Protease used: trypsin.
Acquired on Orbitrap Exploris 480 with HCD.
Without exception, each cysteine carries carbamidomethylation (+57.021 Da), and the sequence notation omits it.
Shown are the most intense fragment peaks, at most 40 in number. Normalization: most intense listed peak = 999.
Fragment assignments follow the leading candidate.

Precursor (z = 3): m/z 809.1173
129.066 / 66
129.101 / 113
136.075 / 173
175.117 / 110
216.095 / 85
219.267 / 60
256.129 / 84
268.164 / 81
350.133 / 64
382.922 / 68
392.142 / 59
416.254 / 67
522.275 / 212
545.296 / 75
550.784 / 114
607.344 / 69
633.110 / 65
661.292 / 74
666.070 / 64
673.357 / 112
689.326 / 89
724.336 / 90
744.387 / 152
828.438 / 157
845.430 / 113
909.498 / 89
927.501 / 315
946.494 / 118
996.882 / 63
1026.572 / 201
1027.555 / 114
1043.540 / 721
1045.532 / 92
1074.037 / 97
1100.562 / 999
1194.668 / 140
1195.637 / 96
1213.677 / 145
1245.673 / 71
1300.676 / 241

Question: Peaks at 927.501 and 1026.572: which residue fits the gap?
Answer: For a gap of 99.071, the match is valine (V), with residue mass 99.068.

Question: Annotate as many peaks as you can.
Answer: y1 175.117; int GPT 256.129; int IGP 268.164; y3 416.254; y9++ 522.275; y4 545.296; y10++ 550.784; y5 673.357; y6 744.387; b8 828.438; y7 845.430; b9-H2O 909.498; b9 927.501; y8 946.494; b10 1026.572; y9 1043.540; y10 1100.562; b12-H2O 1194.668; b12-NH3 1195.637; y12 1300.676

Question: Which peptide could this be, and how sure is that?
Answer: EKGVATEIVVVSIGPTTAQEQLR, high

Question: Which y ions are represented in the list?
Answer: y1, y3, y4, y5, y6, y7, y8, y9, y10 and y12.

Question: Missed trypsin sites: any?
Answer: n = 1; after K2.